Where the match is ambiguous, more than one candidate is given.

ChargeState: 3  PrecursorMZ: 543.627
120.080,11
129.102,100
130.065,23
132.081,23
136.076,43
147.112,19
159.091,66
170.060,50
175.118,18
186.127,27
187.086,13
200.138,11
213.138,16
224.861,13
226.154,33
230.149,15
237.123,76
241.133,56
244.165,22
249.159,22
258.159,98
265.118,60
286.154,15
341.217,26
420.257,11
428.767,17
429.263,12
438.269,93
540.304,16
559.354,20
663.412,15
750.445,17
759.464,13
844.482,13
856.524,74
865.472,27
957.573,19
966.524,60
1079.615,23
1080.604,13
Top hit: WVTYITDSPKPPPK (prob. 99%)
Modifications: none
Formula: C78H117N17O21
Explained intensity: 63%
Cleavages seen: 10 of 13
Observed mass: 1627.859 Da
Order taken from the database: W1-V2, T3-Y4, P9-K10
Annotated peaks: 147.112 (y1), 244.165 (y2), 341.217 (y3), 438.269 (y4), 663.412 (y6), 750.445 (y7), 865.472 (y8), 966.524 (y9), 1079.615 (y10), 540.304 (y10^2), 286.154 (b2), 129.102 (y1-18), 226.154 (y2-18), 420.257 (y4-18), 258.159 (a2), 237.123 (int TY-28), 265.118 (int TY), 136.076 (imm(Y)), 159.091 (imm(W))

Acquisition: Taxon: Arabidopsis thaliana. Experimental condition: material: anthers; time: flower stage 12-15; extract: immunoprecipitate. The peptides come from proteins digested with trypsin. Fragmentation was carried out by HCD, with LTQ as the instrument.